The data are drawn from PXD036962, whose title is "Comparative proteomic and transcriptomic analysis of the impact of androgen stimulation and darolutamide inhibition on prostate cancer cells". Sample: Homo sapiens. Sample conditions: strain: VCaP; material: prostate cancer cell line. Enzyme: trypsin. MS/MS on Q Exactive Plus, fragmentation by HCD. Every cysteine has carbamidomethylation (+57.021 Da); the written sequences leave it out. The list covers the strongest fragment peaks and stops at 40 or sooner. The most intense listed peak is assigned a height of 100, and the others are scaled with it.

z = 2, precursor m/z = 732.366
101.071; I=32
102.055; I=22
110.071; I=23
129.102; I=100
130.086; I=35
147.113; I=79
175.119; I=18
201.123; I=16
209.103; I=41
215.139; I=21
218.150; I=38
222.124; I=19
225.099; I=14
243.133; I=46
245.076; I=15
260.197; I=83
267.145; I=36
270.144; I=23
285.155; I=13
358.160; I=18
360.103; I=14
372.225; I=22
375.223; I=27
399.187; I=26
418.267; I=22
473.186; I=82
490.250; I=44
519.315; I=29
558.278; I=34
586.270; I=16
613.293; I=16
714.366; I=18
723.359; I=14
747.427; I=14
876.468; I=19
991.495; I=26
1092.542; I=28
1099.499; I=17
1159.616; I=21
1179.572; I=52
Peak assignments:
147.113  y1 +K
218.150  y2 +A
418.267  y4 +SL
519.315  y5 +T
747.427  y7 +EV
876.468  y8 +E
991.495  y9 +D
1092.542  y10 +T
1179.572  y11 +S
285.155  b2 +[Formyl]-KQ
130.086  y1-NH3
201.123  y2-NH3
267.145  b2-H2O
129.102  a1
723.359  parent-H2O++
245.076  int DE
358.160  int EEV
473.186  int DEEV
101.071  immonium Q
102.055  immonium E
Putative peptide: [Formyl]-KQSTDEEVTSLAK
Conf.: 0.85
Alternatives: another sequence or form - 0.15
Molecular formula: C60H102N16O26
Explained intensity: 56%